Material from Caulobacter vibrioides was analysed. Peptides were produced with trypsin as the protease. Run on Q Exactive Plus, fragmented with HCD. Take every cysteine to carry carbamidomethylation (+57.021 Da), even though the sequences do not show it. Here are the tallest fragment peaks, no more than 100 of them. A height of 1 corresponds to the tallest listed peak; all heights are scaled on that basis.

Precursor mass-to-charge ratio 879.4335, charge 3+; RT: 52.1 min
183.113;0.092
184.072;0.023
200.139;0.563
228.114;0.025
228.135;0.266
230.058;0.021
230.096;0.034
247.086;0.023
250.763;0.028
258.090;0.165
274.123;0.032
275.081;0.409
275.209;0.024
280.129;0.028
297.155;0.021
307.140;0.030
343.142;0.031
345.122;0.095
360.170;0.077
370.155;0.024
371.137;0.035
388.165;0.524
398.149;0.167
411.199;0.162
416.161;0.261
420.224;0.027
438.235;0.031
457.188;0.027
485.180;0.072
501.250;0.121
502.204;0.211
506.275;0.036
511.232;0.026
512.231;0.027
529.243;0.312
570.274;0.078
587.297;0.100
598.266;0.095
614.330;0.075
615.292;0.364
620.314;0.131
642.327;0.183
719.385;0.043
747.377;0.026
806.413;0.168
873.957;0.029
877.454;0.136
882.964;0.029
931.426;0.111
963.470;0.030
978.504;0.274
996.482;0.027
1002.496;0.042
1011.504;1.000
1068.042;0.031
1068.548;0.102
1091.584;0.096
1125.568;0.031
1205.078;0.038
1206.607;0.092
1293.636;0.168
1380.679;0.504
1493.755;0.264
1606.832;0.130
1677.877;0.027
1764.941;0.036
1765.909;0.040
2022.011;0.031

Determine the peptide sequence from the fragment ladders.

In neutral form, the 3+ precursor at m/z 879.4335 has a mass of 2635.279 Da.

The y series is read from the C-terminus and starts from water plus a proton (19.018):
y2 275.209: +256.191 = possibly K + K
y4 506.275: +231.066 = maybe A + C(+57.02); order not shown
y5 620.314: +114.039 = N
y6 719.385: +99.071 = V
y7 806.413: +87.028 = S
y8 877.454: +71.041 = A
y9 978.504: +101.050 = T
y10 1091.584: +113.080 = L/I
y11 1206.607: +115.023 = D
y12 1293.636: +87.029 = S
y13 1380.679: +87.043 = S
y14 1493.755: +113.076 = L/I
y15 1606.832: +113.077 = L/I
y16 1677.877: +71.045 = A
y 2022.011: +344.134 = a gap, not read here
End of the y ladder to MH+: 614.27 = a gap, not read here

b fragments, read from the N-terminus, starting with one proton (1.007):
b2 228.135: +227.128 = maybe A + R, or L/I + N, or Q + V; order not shown
b3 388.165: +160.030 = C(+57.02)
b4 502.204: +114.039 = N
b5 615.292: +113.088 = L/I

The steps fix [227.128]CNL[344.134]ALLSSDLTASVN[231.066][256.191], where a mass stands for residues that they leave open. Read L as L or I.

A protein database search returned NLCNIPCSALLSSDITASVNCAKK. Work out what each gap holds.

227.128: NL, 227.127 by calculation
344.134: PC[+57.0215]S, 344.115 by calculation
231.066: C[+57.0215]A, 231.068 by calculation
256.191: KK, 256.190 by calculation
The peptide's calculated mass is 2635.277 Da.

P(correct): 99%
Assigned peaks: {"275.209": "y2", "506.275": "y4", "620.314": "y5", "719.385": "y6", "806.413": "y7", "877.454": "y8", "978.504": "y9", "1091.584": "y10", "1206.607": "y11", "1293.636": "y12", "1380.679": "y13", "1493.755": "y14", "747.377": "y14++", "1606.832": "y15", "1677.877": "y16", "1764.941": "y17", "882.964": "y17++", "2022.011": "y19", "1011.504": "y19++", "1068.042": "y20++", "1205.078": "y22++", "228.135": "b2", "388.165": "b3", "502.204": "b4", "615.292": "b5", "873.957": "y17-H2O++", "1002.496": "y19-H2O++", "370.155": "b3-H2O", "371.137": "b3-NH3", "485.180": "b4-NH3", "598.266": "b5-NH3", "200.139": "a2", "360.170": "a3", "587.297": "a5", "230.096": "int PC-CO", "247.086": "int CN-CO", "258.090": "int PC", "274.123": "int LC", "275.081": "int CN", "345.122": "int PCS", "416.161": "int PCSA", "501.250": "int LCNI", "529.243": "int PCSAL", "642.327": "int PCSALL"}